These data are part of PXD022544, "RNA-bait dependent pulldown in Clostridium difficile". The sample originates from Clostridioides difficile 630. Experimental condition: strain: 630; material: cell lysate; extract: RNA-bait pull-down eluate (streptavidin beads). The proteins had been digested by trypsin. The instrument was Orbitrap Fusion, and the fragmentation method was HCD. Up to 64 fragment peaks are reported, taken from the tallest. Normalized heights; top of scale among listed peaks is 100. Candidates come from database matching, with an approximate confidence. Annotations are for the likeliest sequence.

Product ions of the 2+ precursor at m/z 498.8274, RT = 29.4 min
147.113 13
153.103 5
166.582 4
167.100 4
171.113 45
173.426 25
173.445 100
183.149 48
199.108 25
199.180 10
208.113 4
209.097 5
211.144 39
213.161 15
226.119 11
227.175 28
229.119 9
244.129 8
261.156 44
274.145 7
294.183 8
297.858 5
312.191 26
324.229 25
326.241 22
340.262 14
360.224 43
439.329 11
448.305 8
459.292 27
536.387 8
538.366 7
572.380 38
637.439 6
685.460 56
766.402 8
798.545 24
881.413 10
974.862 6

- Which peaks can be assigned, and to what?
  147.11 y_1 +K, 261.16 y_2 +N, 360.22 y_3 +V, 459.29 y_4 +V, 572.38 y_5 +L, 685.46 y_6 +I, 798.55 y_7 +I, 448.31 y_8(2+) +P, 199.11 b_2 +TP, 312.19 b_3 +I, 538.37 b_5 +IL, 637.44 b_6 +V, 244.13 y_2-NH3, 294.18 b_3-H2O, 171.11 a_2, 183.15 internal PI-CO, 199.18 internal II-CO, 211.14 internal PI, 213.16 internal LV, 227.18 internal II, 324.23 internal PII, 326.24 internal ILV, 340.26 internal IIL, 439.33 internal IILV

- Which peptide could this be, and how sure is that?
  TPIILVVNK (confidence 0.99)

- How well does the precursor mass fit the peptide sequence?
  That is an error of +2.3 ppm, since the calculated m/z is 498.8262.